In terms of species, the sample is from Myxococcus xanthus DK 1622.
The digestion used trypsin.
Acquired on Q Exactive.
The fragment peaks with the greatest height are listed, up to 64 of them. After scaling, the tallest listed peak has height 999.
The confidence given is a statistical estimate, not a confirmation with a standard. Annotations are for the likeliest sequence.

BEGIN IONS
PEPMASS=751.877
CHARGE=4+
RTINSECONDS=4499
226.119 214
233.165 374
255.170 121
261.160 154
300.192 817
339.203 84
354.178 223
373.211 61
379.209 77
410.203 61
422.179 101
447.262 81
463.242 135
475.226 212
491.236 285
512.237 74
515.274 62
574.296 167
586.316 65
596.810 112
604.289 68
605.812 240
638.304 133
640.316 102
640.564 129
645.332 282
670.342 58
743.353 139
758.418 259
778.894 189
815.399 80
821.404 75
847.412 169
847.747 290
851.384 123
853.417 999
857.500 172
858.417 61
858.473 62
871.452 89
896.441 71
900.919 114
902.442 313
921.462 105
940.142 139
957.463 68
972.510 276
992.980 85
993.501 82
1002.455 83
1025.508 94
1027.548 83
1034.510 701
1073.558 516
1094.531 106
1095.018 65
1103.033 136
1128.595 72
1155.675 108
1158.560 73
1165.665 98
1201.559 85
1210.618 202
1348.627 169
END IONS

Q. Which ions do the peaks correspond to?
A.
| m/z | ion |
|---|---|
| 226.119 | int PQ |
| 233.165 | int LF-CO |
| 261.160 | int LF |
| 300.192 | b3 |
| 354.178 | int PQQ |
| 447.262 | b4 |
| 475.226 | y4 |
| 491.236 | int PQQH |
| 512.237 | int PEGID |
| 574.296 | y5 |
| 596.810 | y11-H2O²⁺ |
| 605.812 | y11²⁺ |
| 645.332 | y6 |
| 670.342 | y12-H2O²⁺ |
| 758.418 | y7 |
| 778.894 | y15²⁺ |
| 815.399 | b16-H2O²⁺ |
| 853.417 | y24³⁺ |
| 902.442 | y25³⁺ |
| 921.462 | y18²⁺ |
| 940.142 | y26³⁺ |
| 957.463 | b18-H2O²⁺ |
| 972.510 | y9 |
| 1025.508 | y20-H2O²⁺ |
| 1034.510 | y20²⁺ |
| 1073.558 | y10 |
| 1094.531 | y21-NH3²⁺ |
| 1103.033 | y21²⁺ |
| 1158.560 | y22-NH3²⁺ |
| 1210.618 | y11 |

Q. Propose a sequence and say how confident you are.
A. SVLFPQQHPEGIDAGAFHTDVLAVGNER
Assignment confidence: confident, 99%
Runners-up: -

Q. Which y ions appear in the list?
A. y4, y5, y6, y7, y9, y10, y11, y15, y18, y20, y21, y24, y25 and y26.

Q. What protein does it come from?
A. N-succinylarginine dihydrolase (astB, Q1DDF6), residues 229 to 256.

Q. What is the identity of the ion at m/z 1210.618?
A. The identity of the m/z 1210.618 peak is y11: the last 11 residues (HTDVLAVGNER), charge 1+.

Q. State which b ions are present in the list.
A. b3 and b4.